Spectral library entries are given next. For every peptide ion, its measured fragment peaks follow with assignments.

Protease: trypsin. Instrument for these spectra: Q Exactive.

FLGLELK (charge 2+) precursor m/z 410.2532
pic 102.05 / 2 E immonium
pic 111.99 / 2
pic 120.08 / 100 F immonium
pic 129.10 / 9 y1-H2O
pic 130.09 / 5 y1-NH3
pic 143.12 / 12 LG-CO internal
pic 147.11 / 12 y1
pic 164.08 / 1
pic 171.11 / 17 LG internal
pic 205.10 / 3
pic 215.14 / 2
pic 233.17 / 18 a2
pic 242.19 / 2 y2-H2O
pic 260.20 / 13 y2
pic 261.16 / 1 b2
pic 300.16 / 12 GLE internal
pic 357.26 / 1
pic 371.23 / 5 y3-H2O
pic 385.24 / 1
pic 389.24 / 1 y3
pic 413.24 / 2 LGLE internal
pic 502.32 / 1 y4
pic 559.34 / 20 y5
pic 640.38 / 1
pic 672.43 / 3 y6
pic 781.51 / 1
Assignment confidence: 99%

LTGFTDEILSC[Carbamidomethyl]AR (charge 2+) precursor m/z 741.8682
pic 102.06 / 2 E immonium
pic 110.07 / 2
pic 120.08 / 25 F immonium
pic 125.11 / 2
pic 129.10 / 5
pic 130.09 / 2
pic 136.08 / 5
pic 142.12 / 11
pic 147.11 / 2
pic 152.11 / 3
pic 159.08 / 3 TG internal
pic 169.13 / 4
pic 175.12 / 9 y1
pic 177.10 / 7 GF-CO internal
pic 187.14 / 16 a2
pic 197.13 / 9 b2-H2O
pic 198.98 / 4
pic 199.07 / 2 TD-H2O internal
pic 205.10 / 4 GF internal
pic 215.14 / 14 b2
pic 217.08 / 3 TD internal
pic 227.10 / 2
pic 229.13 / 2 y2-NH3
pic 242.15 / 2
pic 245.08 / 2 DE internal
pic 246.16 / 3 y2
pic 249.12 / 3 FT internal
pic 254.15 / 20 b3-H2O
pic 272.16 / 3 b3
pic 278.15 / 3
pic 288.14 / 3 TGF-H2O internal
pic 306.15 / 7 TGF internal
pic 317.18 / 2
pic 346.12 / 5 TDE internal
pic 355.20 / 2
pic 358.16 / 2 DEI internal
pic 373.21 / 5
pic 389.16 / 2 y3-NH3
pic 389.18 / 3
pic 391.23 / 9
pic 406.19 / 8 y3
pic 430.23 / 9
pic 459.21 / 3 TDEI internal
pic 476.20 / 3 y4-NH3
pic 493.22 / 35 y4
pic 501.27 / 17
pic 504.21 / 2
pic 606.30 / 57 y5
pic 629.33 / 2
pic 633.26 / 2
pic 707.38 / 2
pic 719.39 / 46 y6
pic 746.34 / 2 b7-H2O
pic 830.42 / 8 y7-H2O
pic 848.43 / 50 y7
pic 945.45 / 3 y8-H2O
pic 963.46 / 67 y8
pic 1020.48 / 2
pic 1046.50 / 8 y9-H2O
pic 1064.51 / 100 y9
pic 1211.57 / 17 y10
pic 1250.59 / 5 y11-H2O
pic 1268.60 / 80 y11
pic 1369.65 / 13 y12
Assignment confidence: 99%

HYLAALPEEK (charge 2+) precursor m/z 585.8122
pic 101.07 / 3
pic 102.06 / 4 E immonium
pic 103.91 / 2
pic 110.07 / 100 H immonium
pic 110.55 / 2
pic 129.10 / 28 y1-H2O
pic 130.09 / 17 y1-NH3
pic 136.08 / 20 Y immonium
pic 136.26 / 2
pic 145.17 / 2
pic 147.11 / 16 y1
pic 157.10 / 3
pic 175.12 / 9
pic 185.13 / 4 LA internal
pic 193.90 / 3
pic 199.11 / 3 PE-CO internal
pic 212.10 / 2
pic 226.15 / 2
pic 227.10 / 16 PE internal
pic 228.11 / 5
pic 242.91 / 2
pic 249.16 / 3
pic 256.16 / 12 LAA internal
pic 258.14 / 20 y2-H2O
pic 260.19 / 3
pic 273.13 / 38 a2
pic 276.15 / 12 y2
pic 301.13 / 32 b2
pic 348.19 / 5 YLA internal
pic 349.95 / 2
pic 356.14 / 13 PEE internal
pic 396.20 / 15 b3-H2O
pic 414.21 / 5 b3
pic 419.23 / 3 YLAA internal
pic 428.29 / 5
pic 442.54 / 10
pic 461.68 / 3
pic 502.25 / 50 y4
pic 556.29 / 7 b5
pic 641.37 / 4
pic 669.37 / 7 b6
pic 705.39 / 5
pic 870.49 / 5 y8
Assignment confidence: 99%

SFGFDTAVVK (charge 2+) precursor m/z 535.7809
pic 84.08 / 2 K-NH3 immonium
pic 86.10 / 3
pic 87.06 / 6
pic 120.08 / 23 F immonium
pic 129.10 / 3 y1-H2O
pic 130.09 / 2 y1-NH3
pic 136.08 / 1
pic 144.08 / 1
pic 147.11 / 6 y1
pic 162.09 / 7
pic 173.09 / 1 TA internal
pic 177.10 / 4 FG-CO internal
pic 198.66 / 3
pic 198.67 / 2
pic 205.10 / 3 FG internal
pic 206.94 / 1
pic 207.11 / 100 a2
pic 217.08 / 2 DT internal
pic 235.11 / 12 b2
pic 246.18 / 8 y2
pic 270.11 / 3 DTA-H2O internal
pic 272.16 / 3 TAV internal
pic 288.12 / 4 DTA internal
pic 292.13 / 5 b3
pic 320.12 / 2 GFD internal
pic 345.25 / 5 y3
pic 387.19 / 4 DTAV internal
pic 416.29 / 3 y4
pic 419.19 / 3
pic 421.17 / 3 GFDT internal
pic 444.21 / 1
pic 464.21 / 1
pic 474.20 / 8
pic 486.26 / 2
pic 492.21 / 11
pic 517.34 / 7 y5
pic 563.28 / 1
pic 573.27 / 5
pic 591.28 / 11
pic 632.36 / 10 y6
pic 690.35 / 2
pic 779.43 / 7 y7
pic 836.45 / 42 y8
pic 845.49 / 2
pic 993.51 / 2
Assignment confidence: 99%